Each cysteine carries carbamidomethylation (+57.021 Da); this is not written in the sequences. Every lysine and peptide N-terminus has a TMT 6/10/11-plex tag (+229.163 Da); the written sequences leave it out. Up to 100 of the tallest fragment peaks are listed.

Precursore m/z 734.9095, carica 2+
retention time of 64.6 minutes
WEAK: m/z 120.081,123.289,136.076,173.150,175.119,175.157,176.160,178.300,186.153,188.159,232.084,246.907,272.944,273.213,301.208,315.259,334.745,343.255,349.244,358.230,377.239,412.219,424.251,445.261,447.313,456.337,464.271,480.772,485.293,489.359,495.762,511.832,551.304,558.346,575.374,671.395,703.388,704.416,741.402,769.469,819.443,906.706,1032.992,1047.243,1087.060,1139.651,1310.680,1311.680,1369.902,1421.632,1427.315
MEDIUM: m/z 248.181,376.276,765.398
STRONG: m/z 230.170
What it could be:
* FSSVDEQAK (firm)
Share of listed intensity explained: 49% | Cleavages seen: 8 of 8 | From protein: Unconventional myosin-IXa (Myo9a, Q8C170) | Organism: Mus musculus | Stretches of unproven order: none
Annotated peaks:
m/z 376.276: y1
m/z 447.313: y2
m/z 575.374: y3
m/z 704.416: y4
m/z 819.443: y5
m/z 377.239: b1
m/z 464.271: b2
m/z 551.304: b3
m/z 765.398: b5
m/z 558.346: y3-NH3
m/z 349.244: a1
m/z 120.081: immonium F
m/z 230.170: whole tag

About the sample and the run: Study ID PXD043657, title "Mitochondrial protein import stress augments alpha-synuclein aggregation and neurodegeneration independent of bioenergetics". The sample material stems from Mus musculus. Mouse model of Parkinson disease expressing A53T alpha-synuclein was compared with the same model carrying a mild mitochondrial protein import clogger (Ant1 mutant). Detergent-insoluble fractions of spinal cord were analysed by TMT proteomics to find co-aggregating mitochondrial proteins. Recorded for this sample: material: spinal cord, Triton X-100 insoluble fraction; extract: 0.5% Triton X-100 insoluble fraction. Protease used: trypsin. The measurements were made on Orbitrap Fusion Lumos.